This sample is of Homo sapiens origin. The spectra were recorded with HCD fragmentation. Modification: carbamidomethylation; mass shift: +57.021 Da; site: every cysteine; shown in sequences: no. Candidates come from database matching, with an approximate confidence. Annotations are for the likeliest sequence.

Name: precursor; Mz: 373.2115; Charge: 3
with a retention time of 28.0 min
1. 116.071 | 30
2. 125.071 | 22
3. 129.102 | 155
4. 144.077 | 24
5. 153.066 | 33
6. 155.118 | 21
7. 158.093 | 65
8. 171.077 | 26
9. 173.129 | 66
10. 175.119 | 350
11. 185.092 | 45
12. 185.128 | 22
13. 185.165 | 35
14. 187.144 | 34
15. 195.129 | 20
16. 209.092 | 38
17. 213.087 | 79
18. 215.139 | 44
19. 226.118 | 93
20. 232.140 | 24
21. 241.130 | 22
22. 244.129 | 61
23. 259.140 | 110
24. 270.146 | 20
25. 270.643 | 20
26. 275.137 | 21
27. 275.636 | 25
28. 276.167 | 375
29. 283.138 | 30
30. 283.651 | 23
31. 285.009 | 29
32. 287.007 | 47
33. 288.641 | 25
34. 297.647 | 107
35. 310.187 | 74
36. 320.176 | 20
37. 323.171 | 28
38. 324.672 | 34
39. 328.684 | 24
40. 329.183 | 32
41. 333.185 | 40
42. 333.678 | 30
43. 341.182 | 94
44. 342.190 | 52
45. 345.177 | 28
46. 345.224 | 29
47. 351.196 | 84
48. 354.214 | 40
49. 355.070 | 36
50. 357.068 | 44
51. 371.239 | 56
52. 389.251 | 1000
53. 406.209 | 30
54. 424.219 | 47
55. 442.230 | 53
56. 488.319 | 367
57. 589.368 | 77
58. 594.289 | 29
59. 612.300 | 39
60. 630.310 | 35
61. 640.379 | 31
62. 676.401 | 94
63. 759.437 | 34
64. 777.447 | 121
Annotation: {"158.093": "y1-NH3", "175.119": "y1", "185.092": "a2", "187.144": "int(LT-CO)", "195.129": "y3 2+", "213.087": "b2", "215.139": "int(LT)", "244.129": "int(DK)", "259.140": "y2-NH3", "276.167": "y2", "323.171": "b3-H2O", "341.182": "b3", "345.177": "int(DKT)", "371.239": "y3-H2O", "389.251": "y3", "424.219": "b4-H2O", "442.230": "b4", "488.319": "y4", "589.368": "y5", "612.300": "b6-H2O", "630.310": "b6", "676.401": "y6", "759.437": "y7-H2O", "777.447": "y7"}
Suggested sequence: PDKTSTVLTR
Posterior probability: 99%
Alternatives: none close
Chemical formula: C47H84N14O17 | Monoisotopic mass: 1116.6139 Da | Mass error: -1.1 ppm | Neutral mass: 1116.613 Da | Stretches of unproven order: P1-D2